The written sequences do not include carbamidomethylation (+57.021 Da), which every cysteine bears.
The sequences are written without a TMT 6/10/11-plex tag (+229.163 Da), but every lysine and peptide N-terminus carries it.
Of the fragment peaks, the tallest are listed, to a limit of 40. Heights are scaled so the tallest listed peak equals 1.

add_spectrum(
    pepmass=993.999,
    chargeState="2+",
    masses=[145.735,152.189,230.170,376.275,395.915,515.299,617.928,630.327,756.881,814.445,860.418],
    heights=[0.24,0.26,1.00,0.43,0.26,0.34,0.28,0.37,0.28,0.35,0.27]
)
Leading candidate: GLDDTEEPSPPEDK
Confidence: 0.90
Formula: C79[13C]8H137N17[15N]2O33; Calculated monoisotopic mass: 1985.9835 Da; Intensity explained: 68%; Bonds covered: 5 of 13; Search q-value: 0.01; Protein match: Serine/threonine-protein kinase D3 (PRKD3, O94806); Position in protein: 356-369; Neutral mass: 1985.983 Da
What each peak is:
intact tag: 230.170
y1: 376.275
b3: 515.299
b4: 630.327
y5: 814.445
b6: 860.418

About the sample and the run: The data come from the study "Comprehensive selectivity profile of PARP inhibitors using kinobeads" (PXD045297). Sample: Homo sapiens. Sample conditions: material: lysate mix of HEK293, K-562, HepG2 cells and placenta; method: kinobeads pull-down, TMT labelled. Digestion of the proteins employed trypsin.